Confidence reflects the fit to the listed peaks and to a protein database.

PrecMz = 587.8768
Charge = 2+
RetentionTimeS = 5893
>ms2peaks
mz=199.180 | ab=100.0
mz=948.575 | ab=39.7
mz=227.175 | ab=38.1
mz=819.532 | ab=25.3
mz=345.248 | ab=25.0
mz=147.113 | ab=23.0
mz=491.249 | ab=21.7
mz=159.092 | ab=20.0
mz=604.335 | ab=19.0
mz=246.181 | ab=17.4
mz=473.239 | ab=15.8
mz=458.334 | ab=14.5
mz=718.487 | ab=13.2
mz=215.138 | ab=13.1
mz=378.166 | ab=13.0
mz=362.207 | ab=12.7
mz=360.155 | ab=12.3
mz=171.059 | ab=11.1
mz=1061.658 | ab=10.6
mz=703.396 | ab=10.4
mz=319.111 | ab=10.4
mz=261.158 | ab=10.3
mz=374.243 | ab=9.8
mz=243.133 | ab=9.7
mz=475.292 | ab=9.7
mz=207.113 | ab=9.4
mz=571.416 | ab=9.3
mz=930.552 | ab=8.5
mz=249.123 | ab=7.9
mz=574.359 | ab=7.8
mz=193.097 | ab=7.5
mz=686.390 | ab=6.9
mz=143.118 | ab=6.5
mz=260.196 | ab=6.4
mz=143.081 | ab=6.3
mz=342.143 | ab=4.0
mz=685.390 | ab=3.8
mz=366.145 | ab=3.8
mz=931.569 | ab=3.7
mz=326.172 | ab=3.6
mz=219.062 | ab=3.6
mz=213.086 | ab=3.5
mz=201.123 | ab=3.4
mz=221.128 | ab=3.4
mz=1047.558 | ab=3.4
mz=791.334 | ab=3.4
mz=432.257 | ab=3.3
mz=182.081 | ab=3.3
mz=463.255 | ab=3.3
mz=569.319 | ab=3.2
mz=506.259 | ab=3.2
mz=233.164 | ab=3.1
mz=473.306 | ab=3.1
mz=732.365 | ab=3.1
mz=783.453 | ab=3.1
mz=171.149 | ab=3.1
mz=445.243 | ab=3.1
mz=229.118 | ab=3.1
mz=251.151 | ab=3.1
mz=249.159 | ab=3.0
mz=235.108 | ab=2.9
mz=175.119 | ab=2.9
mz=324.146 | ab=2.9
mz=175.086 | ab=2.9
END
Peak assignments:
y(1) 147.113
a(2) 199.180
int. LE-CO 215.138
int. TF-CO 221.128
b(2) 227.175
int. FL-CO 233.164
int. LE 243.133
y(2) 246.181
int. TF 249.123
int. FL 261.158
y(3) 345.248
int. ETF-H2O 360.155
int. TFL 362.207
int. FLI 374.243
int. ETF 378.166
y(4) 458.334
int. TFLI 475.292
int. LETF 491.249
y(5) 571.416
b(5) 604.335
y(6) 718.487
y(7) 819.532
y(8) 948.575
y(9) 1061.658
Leading candidate: LLETFLIVVK 0.99
Mods: none; Matched intensity: 68%; Bonds covered: 9 of 9; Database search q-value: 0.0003; Observed mass: 1173.739 Da; Residues the ladder does not order: none

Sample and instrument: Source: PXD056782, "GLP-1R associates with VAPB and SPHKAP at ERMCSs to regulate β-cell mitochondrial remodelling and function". Taxon: Rattus norvegicus. Sample details: material: beta cell line (insulinoma cells); extract: anti-FLAG co-immunoprecipitate, on-bead tryptic digest. The proteins underwent trypsin digestion. The peptide ions were fragmented by HCD; the mass spectrometer was Q Exactive.